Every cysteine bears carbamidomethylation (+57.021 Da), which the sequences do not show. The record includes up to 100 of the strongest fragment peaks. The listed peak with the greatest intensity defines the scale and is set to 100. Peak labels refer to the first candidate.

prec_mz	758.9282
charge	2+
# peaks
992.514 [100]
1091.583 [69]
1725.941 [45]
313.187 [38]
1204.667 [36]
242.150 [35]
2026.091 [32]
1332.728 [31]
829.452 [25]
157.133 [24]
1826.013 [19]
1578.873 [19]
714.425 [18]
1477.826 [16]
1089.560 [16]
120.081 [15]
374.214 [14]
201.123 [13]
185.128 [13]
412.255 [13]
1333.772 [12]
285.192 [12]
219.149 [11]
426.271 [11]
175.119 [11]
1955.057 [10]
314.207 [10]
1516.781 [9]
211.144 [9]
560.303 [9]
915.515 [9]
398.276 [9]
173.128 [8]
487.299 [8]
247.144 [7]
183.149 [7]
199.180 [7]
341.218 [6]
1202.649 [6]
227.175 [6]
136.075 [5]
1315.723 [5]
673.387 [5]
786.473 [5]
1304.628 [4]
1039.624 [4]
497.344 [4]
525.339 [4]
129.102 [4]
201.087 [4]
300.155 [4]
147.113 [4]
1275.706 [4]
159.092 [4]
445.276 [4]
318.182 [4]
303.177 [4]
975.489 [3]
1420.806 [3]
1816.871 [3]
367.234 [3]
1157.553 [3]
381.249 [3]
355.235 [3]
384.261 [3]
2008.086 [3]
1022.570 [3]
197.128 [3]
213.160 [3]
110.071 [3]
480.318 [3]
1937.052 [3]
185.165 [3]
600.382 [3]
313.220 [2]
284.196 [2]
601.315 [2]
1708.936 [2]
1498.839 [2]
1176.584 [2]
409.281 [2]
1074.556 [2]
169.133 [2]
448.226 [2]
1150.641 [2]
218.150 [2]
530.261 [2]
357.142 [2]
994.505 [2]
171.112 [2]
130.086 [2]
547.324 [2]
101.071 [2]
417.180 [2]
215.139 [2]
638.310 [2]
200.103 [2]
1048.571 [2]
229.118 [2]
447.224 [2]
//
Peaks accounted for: 175.119 = y1 +R, 303.177 = y2 +Q, 374.214 = y3 +A, 487.299 = y4 +I, 600.382 = y5 +L, 714.425 = y6 +N, 829.452 = y7 +D, 992.514 = y8 +Y, 1091.583 = y9 +V, 1204.667 = y10 +L, 1275.706 = y11 +A, 1332.728 = y12 +G, 185.128 = b2 +AI, 242.150 = b3 +G, 313.187 = b4 +A, 426.271 = b5 +L, 525.339 = b6 +V, 975.489 = y8-NH3, 1074.556 = y9-NH3, 157.133 = a2, 285.192 = a4, 398.276 = a5, 497.344 = a6, 171.112 = internal-IG, 185.165 = internal-LV-CO, 199.180 = internal-LI-CO, 200.103 = internal-AQ, 213.160 = internal-LV, 227.175 = internal-LI, 284.196 = internal-ALV, 341.218 = internal-NLI, 355.235 = internal-IGAL, 412.255 = internal-NLIA, 101.071 = imm Q, 136.075 = imm Y
Peptide call: AIGALVYDNLIAQR
Reliability: 99%
Other possibilities: none close
Monoisotopic mass: 1515.8409 Da; Error: +0.6 ppm; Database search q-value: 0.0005; Order taken from the database: A1-I2

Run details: The sample is from Nicotiana benthamiana. Peptides were generated by digestion with trypsin. Note that fragments of known charge are reported as if singly charged.